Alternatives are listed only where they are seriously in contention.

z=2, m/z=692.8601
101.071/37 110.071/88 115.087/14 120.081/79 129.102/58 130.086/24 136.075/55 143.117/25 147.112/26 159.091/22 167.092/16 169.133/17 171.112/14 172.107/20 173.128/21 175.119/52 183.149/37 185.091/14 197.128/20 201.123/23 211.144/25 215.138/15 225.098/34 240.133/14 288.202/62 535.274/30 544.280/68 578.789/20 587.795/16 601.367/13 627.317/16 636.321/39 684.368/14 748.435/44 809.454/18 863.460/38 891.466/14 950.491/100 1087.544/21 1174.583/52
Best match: LPSHSDFLAELR (0.99)
Modifications: none | Monoisotopic mass: 1383.7147 Da | Explained intensity: 65% | Bonds covered: 9 of 11 | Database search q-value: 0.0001 | From protein: Integrin alpha-M (ITGAM, P11215) | Species: Homo sapiens | Order taken from the database: L8-E10
Matched peaks: 110.071 = imm H, 120.081 = imm F, 175.119 = y1, 183.149 = a2, 185.091 = int. PS, 211.144 = b2, 225.098 = int. SH, 288.202 = y2, 535.274 = y9-H2O²⁺, 544.280 = y9²⁺, 578.789 = y10-H2O²⁺, 587.795 = y10²⁺, 601.367 = y5, 627.317 = y11-H2O²⁺, 636.321 = y11²⁺, 748.435 = y6, 863.460 = y7, 950.491 = y8, 1087.544 = y9, 1174.583 = y10

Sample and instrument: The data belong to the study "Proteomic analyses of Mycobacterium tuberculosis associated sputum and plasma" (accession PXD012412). The study's record names Mycobacterium tuberculosis and Homo sapiens. Proteins digested by filter-aided sample preparation (FASP) with trypsin; shotgun LC-MS/MS on an Ultimate 3000 nano-LC coupled to a Q Exactive mass spectrometer, data-dependent acquisition. Sample details: extract: FASP tryptic digest. For digestion, trypsin was used. Mass spectrometer Q Exactive, fragmentation HCD.